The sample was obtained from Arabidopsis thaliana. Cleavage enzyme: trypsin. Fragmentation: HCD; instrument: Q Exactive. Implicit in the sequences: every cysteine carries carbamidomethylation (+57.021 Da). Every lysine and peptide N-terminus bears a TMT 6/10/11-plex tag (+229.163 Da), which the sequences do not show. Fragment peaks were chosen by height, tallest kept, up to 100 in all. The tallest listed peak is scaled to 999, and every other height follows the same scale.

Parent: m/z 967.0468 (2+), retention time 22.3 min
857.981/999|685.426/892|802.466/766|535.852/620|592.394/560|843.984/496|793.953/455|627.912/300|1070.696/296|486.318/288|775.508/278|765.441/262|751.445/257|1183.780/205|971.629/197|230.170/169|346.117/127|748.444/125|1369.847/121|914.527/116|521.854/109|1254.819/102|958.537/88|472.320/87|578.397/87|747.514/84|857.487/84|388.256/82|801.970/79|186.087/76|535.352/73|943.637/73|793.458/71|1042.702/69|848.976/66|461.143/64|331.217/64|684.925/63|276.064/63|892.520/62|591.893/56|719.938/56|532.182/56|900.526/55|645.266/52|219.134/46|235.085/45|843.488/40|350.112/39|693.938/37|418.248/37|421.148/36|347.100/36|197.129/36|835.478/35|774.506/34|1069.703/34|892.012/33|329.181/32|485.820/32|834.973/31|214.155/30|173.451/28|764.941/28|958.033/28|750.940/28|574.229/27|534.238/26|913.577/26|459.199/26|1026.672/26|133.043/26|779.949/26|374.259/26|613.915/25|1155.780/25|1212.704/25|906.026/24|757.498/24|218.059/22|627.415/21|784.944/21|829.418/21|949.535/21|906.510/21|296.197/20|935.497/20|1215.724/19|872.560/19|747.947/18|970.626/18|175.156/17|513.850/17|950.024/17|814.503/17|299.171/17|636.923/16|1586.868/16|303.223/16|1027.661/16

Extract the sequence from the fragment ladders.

The precursor ion (m/z 967.0468, charge 2+) has a neutral mass of 1932.079 Da.

b ions read from the N-terminal end; the starting point is a proton (1.007):
b1 331.217: +330.210 = T with the terminal +229.16
b2 418.248: +87.031 = S
b3 775.508: +357.260 = K(+229.16)
b4 872.560: +97.052 = P
b5 971.629: +99.069 = V
b6 1070.696: +99.067 = V
b7 1183.780: +113.084 = L/I
b8 1254.819: +71.039 = A
b9 1369.847: +115.028 = D
Delta mass, final b ion to full peptide (MH+ minus water): 545.23 = a gap, not read here

Together the steps give TSKPVVLAD[545.23 Da], with each open stretch written as its mass. I and L are not distinguished.

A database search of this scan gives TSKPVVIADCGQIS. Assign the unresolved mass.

Gap 545.23 -> C[+57.0215]GQIS (545.227)
Its calculated mass is 1932.076 Da, and the precursor gives 1932.079.

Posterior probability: 99%
Matched peaks:
mz,ion
857.981,b12 2+
685.426,b9 2+
592.394,b7 2+
793.953,b11 2+
627.912,b8 2+
1070.696,b6
775.508,b3
765.441,b10 2+
1183.780,b7
971.629,b5
230.170,whole tag
346.117,internal CGQ
1369.847,b9
914.527,b13 2+
1254.819,b8
958.537,prec-NH3 2+
747.514,a3
186.087,internal GQ
943.637,a5
1042.702,a6
848.976,b12-H2O 2+
461.143,internal DCGQ
331.217,b1
276.064,internal DC
219.134,y2
418.248,b2
347.100,internal ADC
197.129,internal PV
329.181,y3-H2O
958.033,prec-H2O 2+
459.199,internal CGQI
133.043,imm. C(cam)
1155.780,a7
757.498,b3-H2O
218.059,internal CG
784.944,b11-H2O 2+
296.197,internal PVV
872.560,b4
299.171,internal GQI
303.223,a1